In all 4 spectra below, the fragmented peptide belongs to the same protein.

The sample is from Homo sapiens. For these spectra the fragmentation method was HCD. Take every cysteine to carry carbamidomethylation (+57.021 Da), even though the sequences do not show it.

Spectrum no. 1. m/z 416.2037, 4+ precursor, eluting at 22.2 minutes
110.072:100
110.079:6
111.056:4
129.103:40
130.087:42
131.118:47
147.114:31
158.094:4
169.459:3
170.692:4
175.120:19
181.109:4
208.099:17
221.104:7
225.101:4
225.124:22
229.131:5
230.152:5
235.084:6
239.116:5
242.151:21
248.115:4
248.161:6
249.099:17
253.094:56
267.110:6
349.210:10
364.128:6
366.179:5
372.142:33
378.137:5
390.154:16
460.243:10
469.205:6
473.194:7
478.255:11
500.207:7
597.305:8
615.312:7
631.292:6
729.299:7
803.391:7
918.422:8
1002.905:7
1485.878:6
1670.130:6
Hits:
* LQHDHLDSTHETTK: very high, 99%
Matched peaks: 147.114 (y1); 248.161 (y2); 349.210 (y3); 478.255 (y4); 615.312 (y5); 803.391 (y7); 918.422 (y8); 242.151 (b2); 631.292 (b5); 129.103 (y1-H2O); 130.087 (y1-NH3); 230.152 (y2-H2O); 460.243 (y4-H2O); 597.305 (y5-H2O); 225.124 (b2-NH3); 221.104 (internal TH-H2O); 225.101 (internal HD-CO); 239.116 (internal TH); 249.099 (internal HE-H2O); 253.094 (internal HD); 267.110 (internal HE); 366.179 (internal DHL); 390.154 (internal HDH); 469.205 (internal THET); 110.072 (immonium H)

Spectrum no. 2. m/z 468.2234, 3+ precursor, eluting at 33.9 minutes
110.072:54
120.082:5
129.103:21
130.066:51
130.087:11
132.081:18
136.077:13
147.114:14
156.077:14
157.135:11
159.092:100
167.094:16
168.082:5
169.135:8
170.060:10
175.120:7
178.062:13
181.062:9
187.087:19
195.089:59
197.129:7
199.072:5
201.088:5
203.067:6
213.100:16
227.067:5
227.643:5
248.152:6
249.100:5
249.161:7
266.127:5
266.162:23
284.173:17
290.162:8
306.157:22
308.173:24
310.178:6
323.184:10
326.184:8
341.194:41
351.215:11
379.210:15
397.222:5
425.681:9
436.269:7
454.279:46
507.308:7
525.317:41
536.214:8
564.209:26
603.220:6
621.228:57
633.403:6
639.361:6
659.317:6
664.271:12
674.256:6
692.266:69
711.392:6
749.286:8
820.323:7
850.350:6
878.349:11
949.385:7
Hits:
* [Gln->pyro-Glu]-QDAEHGAWALGHK: very high, 99%
Matched peaks: 147.114 (y1); 284.173 (y2); 341.194 (y3); 454.279 (y4); 227.643 (y4++); 525.317 (y5); 711.392 (y6); 227.067 (b2); 564.209 (b5); 621.228 (b6); 692.266 (b7); 878.349 (b8); 949.385 (b9); 129.103 (y1-H2O); 130.087 (y1-NH3); 266.162 (y2-H2O); 323.184 (y3-H2O); 436.269 (y4-H2O); 603.220 (b6-H2O); 674.256 (b7-H2O); 199.072 (a2); 536.214 (a5); 664.271 (a7); 850.350 (a8); 167.094 (internal HG-CO); 195.089 (internal HG); 201.088 (internal AE); 266.127 (internal HGA); 308.173 (internal LGH); 379.210 (internal ALGH); 110.072 (immonium H); 159.092 (immonium W)

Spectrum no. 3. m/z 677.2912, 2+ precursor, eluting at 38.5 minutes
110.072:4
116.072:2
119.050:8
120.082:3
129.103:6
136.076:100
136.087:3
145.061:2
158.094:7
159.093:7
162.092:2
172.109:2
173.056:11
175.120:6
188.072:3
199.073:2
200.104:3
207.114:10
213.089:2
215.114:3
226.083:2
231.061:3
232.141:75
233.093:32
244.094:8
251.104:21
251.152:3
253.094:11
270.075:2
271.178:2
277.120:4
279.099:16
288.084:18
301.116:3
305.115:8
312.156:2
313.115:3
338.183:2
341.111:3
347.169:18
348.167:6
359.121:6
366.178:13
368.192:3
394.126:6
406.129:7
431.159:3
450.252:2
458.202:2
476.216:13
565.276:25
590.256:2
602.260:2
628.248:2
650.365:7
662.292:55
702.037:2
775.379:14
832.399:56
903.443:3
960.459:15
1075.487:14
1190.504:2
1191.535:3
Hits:
* YDDGAGLWEDGR: very high, 99%
Matched peaks: 175.120 (y1); 232.141 (y2); 347.169 (y3); 476.216 (y4); 662.292 (y5); 775.379 (y6); 832.399 (y7); 903.443 (y8); 960.459 (y9); 1075.487 (y10); 1190.504 (y11); 279.099 (b2); 394.126 (b3); 158.094 (y1-NH3); 215.114 (y2-NH3); 458.202 (y4-H2O); 251.104 (a2); 145.061 (internal DG-CO); 173.056 (internal DG); 231.061 (internal DD); 244.094 (internal DGA); 288.084 (internal DDG); 301.116 (internal DGAG); 359.121 (internal DDGA); 431.159 (internal WED); 136.076 (immonium Y); 159.093 (immonium W)

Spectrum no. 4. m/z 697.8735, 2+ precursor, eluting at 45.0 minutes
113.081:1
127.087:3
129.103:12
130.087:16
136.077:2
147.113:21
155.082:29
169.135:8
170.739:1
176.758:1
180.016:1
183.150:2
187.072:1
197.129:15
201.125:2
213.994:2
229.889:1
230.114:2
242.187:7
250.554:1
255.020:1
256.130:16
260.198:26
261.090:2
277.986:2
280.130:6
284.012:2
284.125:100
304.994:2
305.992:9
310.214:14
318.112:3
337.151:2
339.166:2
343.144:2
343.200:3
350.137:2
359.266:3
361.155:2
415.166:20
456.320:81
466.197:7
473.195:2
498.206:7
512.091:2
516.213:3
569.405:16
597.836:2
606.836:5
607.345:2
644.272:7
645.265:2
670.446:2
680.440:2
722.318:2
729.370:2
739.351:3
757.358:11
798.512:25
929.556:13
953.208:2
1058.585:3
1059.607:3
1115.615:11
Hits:
* [Gln->pyro-Glu]-QAPGEMTQLPVIK: very high, 99%
Matched peaks: 147.113 (y1); 260.198 (y2); 359.266 (y3); 456.320 (y4); 569.405 (y5); 798.512 (y7); 929.556 (y8); 1058.585 (y9); 1115.615 (y10); 606.836 (y11++); 280.130 (b3); 337.151 (b4); 466.197 (b5); 129.103 (y1-H2O); 130.087 (y1-NH3); 242.187 (y2-H2O); 680.440 (y6-NH3); 597.836 (y11-H2O++); 155.082 (a2); 169.135 (internal PV-CO); 187.072 (internal GE); 197.129 (internal PV); 230.114 (internal TQ); 261.090 (internal EM); 284.125 (internal PGE); 310.214 (internal LPV); 318.112 (internal GEM); 343.144 (internal MTQ-H2O); 343.200 (internal TQL); 361.155 (internal MTQ); 415.166 (internal PGEM); 516.213 (internal PGEMT); 644.272 (internal PGEMTQ)

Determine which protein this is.
Cyclic AMP-responsive element-binding protein 3-like protein 1 (CREB3L1, Q96BA8).

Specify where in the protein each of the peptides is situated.
QDAEHGAWALGHK (110-122), QAPGEMTQLPVIK (172-184), YDDGAGLWEDGR (428-439), LQHDHLDSTHETTK (467-480).

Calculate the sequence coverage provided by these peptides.
52 of 519 residues, which is 10%.